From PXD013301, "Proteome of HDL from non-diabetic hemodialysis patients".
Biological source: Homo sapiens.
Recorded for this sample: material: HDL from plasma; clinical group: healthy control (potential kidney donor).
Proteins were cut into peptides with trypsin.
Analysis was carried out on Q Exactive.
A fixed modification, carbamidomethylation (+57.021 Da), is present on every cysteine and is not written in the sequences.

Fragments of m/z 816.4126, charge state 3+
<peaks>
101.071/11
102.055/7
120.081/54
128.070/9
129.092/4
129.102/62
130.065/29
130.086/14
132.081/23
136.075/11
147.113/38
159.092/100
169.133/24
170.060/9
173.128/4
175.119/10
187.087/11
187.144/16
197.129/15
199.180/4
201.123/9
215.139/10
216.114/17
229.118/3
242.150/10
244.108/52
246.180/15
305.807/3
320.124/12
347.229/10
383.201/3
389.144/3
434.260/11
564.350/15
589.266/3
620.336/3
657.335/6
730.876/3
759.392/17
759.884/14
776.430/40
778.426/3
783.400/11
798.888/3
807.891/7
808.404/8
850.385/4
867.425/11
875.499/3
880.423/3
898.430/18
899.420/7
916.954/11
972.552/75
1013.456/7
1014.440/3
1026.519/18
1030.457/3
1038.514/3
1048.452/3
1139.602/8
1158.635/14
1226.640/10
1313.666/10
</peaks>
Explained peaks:
175.119  y1
564.350  y4
776.430  y6
875.499  y7
972.552  y8
1158.635  y9
215.139  b2
1048.452  b9
197.129  b2-H2O
1030.457  b9-H2O
187.144  a2
101.071  immonium Q
102.055  immonium E
136.075  immonium Y
159.092  immonium W
Possible peptides:
#1 TIDQM[Oxidation]LNSELQWPVPDIYLR [fairly high]
Modified residues: oxidation on M5 | Formula: C110H171N27O34S | Calculated mass: 2446.2202 Da | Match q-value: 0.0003 | Protein's organism: Homo sapiens | Measured neutral mass: 2446.216 Da | Stretches of unproven order: T1-I2, D3-E9, L10-Q11, P15-D16, I17-L19